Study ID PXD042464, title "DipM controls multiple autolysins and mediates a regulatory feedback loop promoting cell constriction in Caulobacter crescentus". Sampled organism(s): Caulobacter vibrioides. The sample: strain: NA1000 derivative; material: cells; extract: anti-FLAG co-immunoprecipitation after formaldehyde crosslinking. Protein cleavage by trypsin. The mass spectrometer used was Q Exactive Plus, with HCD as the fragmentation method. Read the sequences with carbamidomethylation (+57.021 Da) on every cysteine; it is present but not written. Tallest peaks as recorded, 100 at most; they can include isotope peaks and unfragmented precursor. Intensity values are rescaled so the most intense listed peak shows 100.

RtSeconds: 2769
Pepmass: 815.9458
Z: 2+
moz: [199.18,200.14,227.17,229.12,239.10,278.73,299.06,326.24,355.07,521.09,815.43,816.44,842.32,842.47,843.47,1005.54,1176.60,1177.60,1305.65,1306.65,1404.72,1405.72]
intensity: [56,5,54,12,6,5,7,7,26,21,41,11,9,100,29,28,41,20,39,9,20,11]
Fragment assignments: 842.47 = y8; 1005.54 = y9 +Y; 1176.60 = y11 +GN; 1305.65 = y12 +E; 1404.72 = y13 +V; 227.17 = b2 +LI; 326.24 = b3 +V; 199.18 = a2; 229.12 = VE internal; 843.47 = y8+i; 1177.60 = y11+i; 1306.65 = y12+i; 1405.72 = y13+i
First choice: LIVEGNYPEALSVAR
Assignment confidence: 90%
Other contenders: n/a
Mods: none; Molecular formula: C73H119N19O23; Intensity explained: 76%; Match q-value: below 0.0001; Protein match: Methionine synthase (CCNA_02221, A0A0H3CA50); Position in protein: 27-41; Protein's organism: Caulobacter vibrioides; Precursor neutral mass: 1629.877 Da; Residues the ladder does not order: G5-N6, P8-R15